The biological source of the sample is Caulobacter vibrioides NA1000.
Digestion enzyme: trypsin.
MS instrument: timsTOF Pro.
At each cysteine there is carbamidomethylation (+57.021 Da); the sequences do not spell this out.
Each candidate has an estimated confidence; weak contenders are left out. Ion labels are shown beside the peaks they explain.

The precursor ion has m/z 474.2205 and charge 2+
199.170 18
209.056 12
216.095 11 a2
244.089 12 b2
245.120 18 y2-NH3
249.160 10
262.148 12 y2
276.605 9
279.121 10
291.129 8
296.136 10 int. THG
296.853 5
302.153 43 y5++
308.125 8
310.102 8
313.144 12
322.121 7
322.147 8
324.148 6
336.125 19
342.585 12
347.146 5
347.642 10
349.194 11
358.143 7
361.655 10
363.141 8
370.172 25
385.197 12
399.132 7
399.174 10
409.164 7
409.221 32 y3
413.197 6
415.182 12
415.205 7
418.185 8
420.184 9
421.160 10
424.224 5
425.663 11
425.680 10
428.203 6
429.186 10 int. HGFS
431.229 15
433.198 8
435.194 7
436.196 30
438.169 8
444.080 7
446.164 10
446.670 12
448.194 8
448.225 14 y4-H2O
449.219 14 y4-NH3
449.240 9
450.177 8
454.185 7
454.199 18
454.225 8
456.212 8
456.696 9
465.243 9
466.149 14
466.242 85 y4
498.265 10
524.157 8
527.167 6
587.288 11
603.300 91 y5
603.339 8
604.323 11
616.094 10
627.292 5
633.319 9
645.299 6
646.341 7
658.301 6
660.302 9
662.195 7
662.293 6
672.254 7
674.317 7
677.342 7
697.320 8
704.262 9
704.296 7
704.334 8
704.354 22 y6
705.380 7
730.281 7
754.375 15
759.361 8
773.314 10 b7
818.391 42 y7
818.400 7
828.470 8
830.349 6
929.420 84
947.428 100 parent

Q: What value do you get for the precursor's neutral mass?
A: Applying (m/z − 1.00728) × 2 yields 946.426 Da.

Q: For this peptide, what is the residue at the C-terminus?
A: Arginine [R].

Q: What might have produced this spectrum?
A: ENTHGFSR
Probability correct: 0.99
Competing matches: -

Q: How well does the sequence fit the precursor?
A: The m/z should be 474.2201 in theory, so the error is +0.8 ppm.